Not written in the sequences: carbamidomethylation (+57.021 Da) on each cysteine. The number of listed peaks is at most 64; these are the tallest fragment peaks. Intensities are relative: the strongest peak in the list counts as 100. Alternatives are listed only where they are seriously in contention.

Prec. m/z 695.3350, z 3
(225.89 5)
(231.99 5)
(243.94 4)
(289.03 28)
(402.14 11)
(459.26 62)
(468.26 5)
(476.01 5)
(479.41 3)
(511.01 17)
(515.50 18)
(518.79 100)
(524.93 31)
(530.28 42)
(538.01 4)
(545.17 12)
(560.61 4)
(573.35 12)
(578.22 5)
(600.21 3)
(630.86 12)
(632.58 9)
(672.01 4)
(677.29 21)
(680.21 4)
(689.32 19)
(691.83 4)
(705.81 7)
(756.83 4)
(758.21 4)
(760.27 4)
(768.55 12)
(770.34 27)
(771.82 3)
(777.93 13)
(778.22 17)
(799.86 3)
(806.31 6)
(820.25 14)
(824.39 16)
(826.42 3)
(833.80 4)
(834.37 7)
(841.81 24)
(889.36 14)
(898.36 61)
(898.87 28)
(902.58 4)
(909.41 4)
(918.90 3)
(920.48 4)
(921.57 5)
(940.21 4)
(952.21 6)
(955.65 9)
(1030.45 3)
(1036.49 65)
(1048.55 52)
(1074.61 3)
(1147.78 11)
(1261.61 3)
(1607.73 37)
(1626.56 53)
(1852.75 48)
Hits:
1. DKTTVFQDIPDFFAGLGGR, very strong, 99%
PTMs: none | Chemical formula: C95H142N24O29 | Error: -26.0 ppm | Explained intensity: 74% | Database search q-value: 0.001
Peaks accounted for: 518.79 is y10++, 1036.49 is y10, 459.26 is y5, 898.36 is b16++, 1048.55 is b9, 1852.75 is b17, 530.28 is y6, 1607.73 is b14-H2O, 524.93 is b9++, 289.03 is y3, 770.34 is y14++, 841.81 is b15++, 677.29 is y7, 689.32 is precursor-H2O+++, 778.22 is b13++, 824.39 is y8, 889.36 is b16-H2O++, 820.25 is b7 or y15++, 573.35 is b10++, 545.17 is b5, 630.86 is b11++, 402.14 is y4, 955.65 is b18++, 632.58 is y12++, 806.31 is y8-H2O, 231.99 is y2, 468.26 is b8++, 243.94 is b2, 1030.45 is b9-H2O

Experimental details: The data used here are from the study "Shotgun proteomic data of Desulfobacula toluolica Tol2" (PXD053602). Sample organism: Desulfobacula toluolica Tol2. Proteolytic enzyme: trypsin. Which instrument? Bruker Daltonics amaZon series. Expect fragment mass errors of up to 0.5 m/z.